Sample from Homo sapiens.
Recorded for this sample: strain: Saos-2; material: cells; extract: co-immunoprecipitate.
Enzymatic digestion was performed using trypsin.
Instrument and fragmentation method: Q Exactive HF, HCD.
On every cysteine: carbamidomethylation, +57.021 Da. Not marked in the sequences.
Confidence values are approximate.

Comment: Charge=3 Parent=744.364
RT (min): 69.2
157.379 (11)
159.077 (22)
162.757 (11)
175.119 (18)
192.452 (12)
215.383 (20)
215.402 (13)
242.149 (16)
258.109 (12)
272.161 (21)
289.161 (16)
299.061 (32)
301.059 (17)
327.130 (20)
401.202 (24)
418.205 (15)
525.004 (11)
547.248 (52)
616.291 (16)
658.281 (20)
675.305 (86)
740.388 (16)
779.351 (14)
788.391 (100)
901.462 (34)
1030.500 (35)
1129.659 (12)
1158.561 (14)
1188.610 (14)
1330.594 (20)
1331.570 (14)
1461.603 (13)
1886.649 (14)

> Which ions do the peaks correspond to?
* 159.08 = b(2)
* 175.12 = y(1)
* 242.15 = int(QL)
* 258.11 = int(QE)
* 272.16 = b(3)
* 289.16 = y(2)
* 401.20 = b(4)
* 418.21 = y(3)
* 547.25 = y(4)
* 616.29 = b(6)
* 658.28 = y(5)-NH3
* 675.31 = y(5)
* 788.39 = y(6)
* 901.46 = y(7)
* 1030.50 = y(8)
* 1158.56 = y(9)
* 1330.59 = b(12)

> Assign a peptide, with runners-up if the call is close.
SALESQLQDTQELLQEENR
Confidence: confident, 99%

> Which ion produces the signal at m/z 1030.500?
Ion y(8) is the peak at m/z 1030.500: the last 8 residues (ELLQEENR), charge 1+.

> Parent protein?
Myosin-9 (MYH9, P35579), residues 1304 to 1322.

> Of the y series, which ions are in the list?
y1, y2, y3, y4, y5, y6, y7, y8 and y9.